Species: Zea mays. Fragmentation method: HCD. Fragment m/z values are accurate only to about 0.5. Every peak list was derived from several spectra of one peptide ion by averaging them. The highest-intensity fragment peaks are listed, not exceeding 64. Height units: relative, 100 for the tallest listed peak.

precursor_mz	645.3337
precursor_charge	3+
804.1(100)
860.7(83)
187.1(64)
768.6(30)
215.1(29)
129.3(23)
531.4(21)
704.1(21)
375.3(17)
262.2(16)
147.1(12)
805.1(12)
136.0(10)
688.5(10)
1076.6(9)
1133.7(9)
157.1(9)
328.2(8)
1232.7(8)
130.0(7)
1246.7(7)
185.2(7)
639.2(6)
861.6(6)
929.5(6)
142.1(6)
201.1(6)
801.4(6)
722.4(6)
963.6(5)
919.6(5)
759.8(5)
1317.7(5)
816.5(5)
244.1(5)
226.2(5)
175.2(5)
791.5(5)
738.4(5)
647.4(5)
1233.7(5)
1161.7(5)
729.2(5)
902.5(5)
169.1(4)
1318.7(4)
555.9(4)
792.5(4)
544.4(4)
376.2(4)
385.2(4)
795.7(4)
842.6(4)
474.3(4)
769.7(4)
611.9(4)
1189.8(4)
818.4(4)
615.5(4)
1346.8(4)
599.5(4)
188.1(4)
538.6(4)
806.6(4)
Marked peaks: 129.3 [y1-H2O], 147.1 [y1], 187.1 [a2], 215.1 [b2], 244.1 [y2-H2O], 262.2 [y2], 328.2 [b3], 375.3 [y3], 376.2 [y3 isotope], 474.3 [y4], 531.4 [y5], 704.1 [y12++], 768.6 [y13++], 791.5 [y7], 804.1 [y14++], 860.7 [y15++], 902.5 [y8-NH3], 919.6 [y8]
Best match: DVIAEDRTDQFLGVLDK
Confidence in the match: 0.99
Elemental formula: C84H136N22O30
Residues whose order the peaks leave open: D1-V2, D6-D9, F11-L12